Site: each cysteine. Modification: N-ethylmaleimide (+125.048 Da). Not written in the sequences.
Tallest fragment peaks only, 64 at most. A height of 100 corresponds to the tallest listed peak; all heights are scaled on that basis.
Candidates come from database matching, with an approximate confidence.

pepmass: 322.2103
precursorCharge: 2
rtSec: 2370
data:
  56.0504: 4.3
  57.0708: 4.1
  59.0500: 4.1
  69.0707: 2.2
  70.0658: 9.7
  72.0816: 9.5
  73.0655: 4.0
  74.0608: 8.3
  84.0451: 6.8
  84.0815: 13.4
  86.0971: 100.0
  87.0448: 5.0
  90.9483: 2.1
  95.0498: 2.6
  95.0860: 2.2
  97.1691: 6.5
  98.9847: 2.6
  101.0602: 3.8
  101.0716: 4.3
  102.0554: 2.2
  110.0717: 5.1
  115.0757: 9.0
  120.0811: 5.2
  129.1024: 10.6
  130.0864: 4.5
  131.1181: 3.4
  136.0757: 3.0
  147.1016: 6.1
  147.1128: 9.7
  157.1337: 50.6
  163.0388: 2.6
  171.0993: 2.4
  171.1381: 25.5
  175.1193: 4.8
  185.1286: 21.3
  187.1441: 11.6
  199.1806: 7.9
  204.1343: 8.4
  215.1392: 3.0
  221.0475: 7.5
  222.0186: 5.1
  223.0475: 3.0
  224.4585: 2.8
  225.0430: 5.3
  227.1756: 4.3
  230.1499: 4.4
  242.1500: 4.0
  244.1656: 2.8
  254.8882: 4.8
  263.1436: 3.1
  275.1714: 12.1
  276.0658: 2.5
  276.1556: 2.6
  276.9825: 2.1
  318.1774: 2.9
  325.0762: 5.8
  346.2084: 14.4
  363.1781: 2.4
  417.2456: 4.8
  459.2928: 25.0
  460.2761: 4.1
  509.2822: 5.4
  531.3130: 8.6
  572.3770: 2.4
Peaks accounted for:
immonium K-NH3	84.0815
immonium L/I	86.0971
y1-H2O	129.1024
y1-NH3	130.0864
y1	147.1128
a2	157.1337
b2	185.1286
internal-LI-CO	199.1806
y2	204.1343
internal-LI	227.1756
y5^2	230.1499
y3	275.1714
y4	346.2084
y5	459.2928
y6	572.3770
Call: ALIAAGK
Conf.: near certain
Also possible: nothing close
Chemical formula: C29H54N8O8
Monoisotopic mass: 642.4065 Da
Share of listed intensity explained: 54%
Bonds covered: 6 of 6
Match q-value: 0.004
Order taken from the database: none

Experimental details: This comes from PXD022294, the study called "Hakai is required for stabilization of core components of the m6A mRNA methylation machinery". The sample was taken from Drosophila melanogaster. Conditions of this sample: strain: S2R+; material: cells; genotype: control knockdown (lacZ dsRNA). The proteins had been digested by trypsin. Tandem mass spectra were obtained on Q Exactive Plus by means of HCD fragmentation.